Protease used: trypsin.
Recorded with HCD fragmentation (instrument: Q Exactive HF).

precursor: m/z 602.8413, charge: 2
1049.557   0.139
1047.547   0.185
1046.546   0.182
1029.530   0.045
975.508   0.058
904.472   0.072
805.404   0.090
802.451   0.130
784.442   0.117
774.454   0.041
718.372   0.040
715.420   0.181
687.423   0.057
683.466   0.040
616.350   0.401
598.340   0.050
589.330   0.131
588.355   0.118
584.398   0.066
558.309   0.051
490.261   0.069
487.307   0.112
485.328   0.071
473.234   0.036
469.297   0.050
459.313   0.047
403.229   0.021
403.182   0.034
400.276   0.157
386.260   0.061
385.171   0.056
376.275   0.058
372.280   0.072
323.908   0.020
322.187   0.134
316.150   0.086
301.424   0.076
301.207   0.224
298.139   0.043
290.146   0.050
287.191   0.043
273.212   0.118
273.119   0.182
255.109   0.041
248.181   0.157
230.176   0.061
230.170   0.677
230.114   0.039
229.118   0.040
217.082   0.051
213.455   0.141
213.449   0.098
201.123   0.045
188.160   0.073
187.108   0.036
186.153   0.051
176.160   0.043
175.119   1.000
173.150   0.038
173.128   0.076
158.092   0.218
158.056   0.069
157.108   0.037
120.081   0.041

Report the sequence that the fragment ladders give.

Given a precursor m/z of 602.8413 and a charge of 2+, the neutral mass equals 1203.668 Da.

y ladder from the C-terminus, baseline water + proton = 19.018:
y1 175.119: +156.101 = R
y2 290.146: +115.027 = tentatively D
y3 403.229: +113.083 = L/I
y4 490.261: +87.032 = S
y5 589.330: +99.069 = V
y6 718.372: +129.042 = E
y7 805.404: +87.032 = S
y8 904.472: +99.068 = V
Difference between MH+ and the last y ion: 300.20 = A with the terminal +229.16

Starting from a proton (1.007), the b series reads from the N-terminus:
b1 301.207: +300.200 = A with the terminal +229.16
b2 400.276: +99.069 = V
b3 487.307: +87.031 = S
b4 616.350: +129.043 = E
b5 715.420: +99.070 = V
b6 802.451: +87.031 = S
Last b -> MH+ - H2O (whole peptide): 384.21 = an unassigned stretch

The steps fix [+229.1629]-AVSEVSL(115.027 Da)R, where a mass stands for residues that they leave open. L is written for L/I.

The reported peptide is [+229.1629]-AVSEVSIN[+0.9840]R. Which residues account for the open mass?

The gap of 115.027 is N[+0.9840], calculated 115.027.
Total: 1203.666 Da calculated, 1203.668 Da from the precursor.

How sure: 99%
Labelled peaks: y1 175.119, y2 290.146, y3 403.229, y4 490.261, y5 589.330, y6 718.372, y7 805.404, y8 904.472, b1 301.207, b2 400.276, b3 487.307, b4 616.350, b5 715.420, b6 802.451, y1-18 157.108, y1-17 158.092, y2-17 273.119, y4-17 473.234, b3-18 469.297, b4-18 598.340, b6-18 784.442, a1 273.212, a2 372.280, a3 459.313, a4 588.355, a5 687.423, a6 774.454, internal-SI-28 173.128, internal-VS 187.108, internal-SI 201.123, internal-SE 217.082, internal-EV 229.118, internal-VSE-18 298.139, internal-VSE 316.150, internal-SEVS 403.182, whole tag 230.170